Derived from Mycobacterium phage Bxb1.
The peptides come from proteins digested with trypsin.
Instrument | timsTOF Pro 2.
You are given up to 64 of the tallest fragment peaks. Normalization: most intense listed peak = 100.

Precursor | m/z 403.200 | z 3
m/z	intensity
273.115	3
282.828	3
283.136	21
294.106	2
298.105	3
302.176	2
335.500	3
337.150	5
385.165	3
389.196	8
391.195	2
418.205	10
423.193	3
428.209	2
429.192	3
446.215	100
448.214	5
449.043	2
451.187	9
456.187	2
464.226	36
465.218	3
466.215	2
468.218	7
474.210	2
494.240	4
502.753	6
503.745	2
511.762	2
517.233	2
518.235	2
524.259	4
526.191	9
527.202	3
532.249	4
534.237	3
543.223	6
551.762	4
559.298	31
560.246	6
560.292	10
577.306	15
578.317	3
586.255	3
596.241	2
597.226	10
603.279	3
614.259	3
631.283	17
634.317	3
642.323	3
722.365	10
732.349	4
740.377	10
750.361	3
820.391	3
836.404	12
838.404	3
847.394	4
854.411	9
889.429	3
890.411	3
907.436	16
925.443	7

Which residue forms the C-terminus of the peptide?
The residue is arginine (R).

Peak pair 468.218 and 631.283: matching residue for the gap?
Measured gap 163.065 versus residue mass 163.063: a match to tyrosine (Y).

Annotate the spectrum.
b3 283.136, b4-NH3 337.150, y3-H2O 389.196, internal NYL 391.195, y4-H2O 446.215, internal NYLG 448.214, b5-NH3 451.187, y4 464.226, b5 468.218, y9-H2O²⁺ 502.753, y9²⁺ 511.762, y5-H2O 559.298, y5-NH3 560.292, y5 577.306, b6-NH3 614.259, b6 631.283, y6-H2O 722.365, y6 740.377, y7-H2O 836.404, y7 854.411, y8-H2O 907.436, y8 925.443

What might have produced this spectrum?
ANPANYLGTMR (near certain, 99%)

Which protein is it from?
Major capsid protein (14, Q9B0A7), residues 104 to 114.

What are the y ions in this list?
y4, y5, y6, y7, y8 and y9.

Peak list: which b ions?
b3, b5 and b6.

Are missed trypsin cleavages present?
No.